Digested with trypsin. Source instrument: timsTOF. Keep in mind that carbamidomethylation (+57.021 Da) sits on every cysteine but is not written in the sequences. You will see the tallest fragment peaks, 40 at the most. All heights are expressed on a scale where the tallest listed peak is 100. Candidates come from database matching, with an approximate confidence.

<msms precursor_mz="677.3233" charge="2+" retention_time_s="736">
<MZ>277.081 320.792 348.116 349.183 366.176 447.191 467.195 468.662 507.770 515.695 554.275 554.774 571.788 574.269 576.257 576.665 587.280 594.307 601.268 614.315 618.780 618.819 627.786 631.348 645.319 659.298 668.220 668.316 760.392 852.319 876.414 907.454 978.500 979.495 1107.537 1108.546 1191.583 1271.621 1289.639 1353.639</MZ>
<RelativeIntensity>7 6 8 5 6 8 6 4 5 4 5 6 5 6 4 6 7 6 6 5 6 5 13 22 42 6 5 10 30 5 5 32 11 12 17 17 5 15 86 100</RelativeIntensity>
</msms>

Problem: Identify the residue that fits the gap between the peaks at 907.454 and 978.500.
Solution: The distance between the peaks is 71.046, which fits the residue mass of alanine (A), 71.037.

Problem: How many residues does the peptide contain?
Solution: The peptide is 11 residues long.

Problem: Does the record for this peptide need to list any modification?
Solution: Yes (oxidation on M2).

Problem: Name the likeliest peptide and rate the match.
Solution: VM(ox)EAFEQAERK
ID confidence: 99%

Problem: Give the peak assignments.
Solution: 447.19 b4; 554.28 y9++; 554.77 y9++ isotope; 576.26 b5-H2O; 614.32 y5-NH3; 618.78 y10-H2O++; 627.79 y10++; 631.35 y5; 659.30 b6-CH4SO; 668.32 precursor-H2O++; 760.39 y6; 907.45 y7; 978.50 y8; 979.50 y8 isotope; 1107.54 y9; 1108.55 y9 isotope; 1353.64 precursor

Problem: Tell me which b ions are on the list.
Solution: b4.

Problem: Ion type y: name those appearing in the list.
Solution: y5, y6, y7, y8, y9 and y10.

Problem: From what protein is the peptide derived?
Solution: 2-oxoisovalerate dehydrogenase subunit alpha, mitochondrial (BCKDHA, P11178), residues 400 to 410.